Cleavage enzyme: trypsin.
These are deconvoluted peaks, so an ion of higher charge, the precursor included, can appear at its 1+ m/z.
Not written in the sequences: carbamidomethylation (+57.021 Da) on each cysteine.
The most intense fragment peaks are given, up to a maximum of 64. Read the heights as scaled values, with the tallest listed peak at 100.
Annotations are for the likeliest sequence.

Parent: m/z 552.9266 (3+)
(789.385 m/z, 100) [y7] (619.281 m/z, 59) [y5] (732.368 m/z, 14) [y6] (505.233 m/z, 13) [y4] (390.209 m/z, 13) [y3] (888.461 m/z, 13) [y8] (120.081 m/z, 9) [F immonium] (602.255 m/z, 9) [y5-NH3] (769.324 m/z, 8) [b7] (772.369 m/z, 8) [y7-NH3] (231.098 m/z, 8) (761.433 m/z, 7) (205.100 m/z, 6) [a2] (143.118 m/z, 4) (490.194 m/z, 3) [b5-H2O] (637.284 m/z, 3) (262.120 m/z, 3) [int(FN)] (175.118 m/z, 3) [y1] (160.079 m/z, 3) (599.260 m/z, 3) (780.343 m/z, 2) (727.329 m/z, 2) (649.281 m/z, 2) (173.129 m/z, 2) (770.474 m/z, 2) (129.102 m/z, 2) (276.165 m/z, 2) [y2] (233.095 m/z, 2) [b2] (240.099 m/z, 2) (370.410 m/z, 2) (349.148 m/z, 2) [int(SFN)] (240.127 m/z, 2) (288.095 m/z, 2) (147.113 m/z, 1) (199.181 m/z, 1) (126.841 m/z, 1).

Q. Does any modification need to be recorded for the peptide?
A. Nope.

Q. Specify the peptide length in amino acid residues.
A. A total of 15 residues.

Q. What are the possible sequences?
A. MTSTSFNVGLNDNTR
ID confidence: high

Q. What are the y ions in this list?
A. y1, y2, y3, y4, y5, y6, y7 and y8.

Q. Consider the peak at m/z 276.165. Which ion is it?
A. It is y2 at m/z 276.165: the last 2 residues (TR), charge 1+.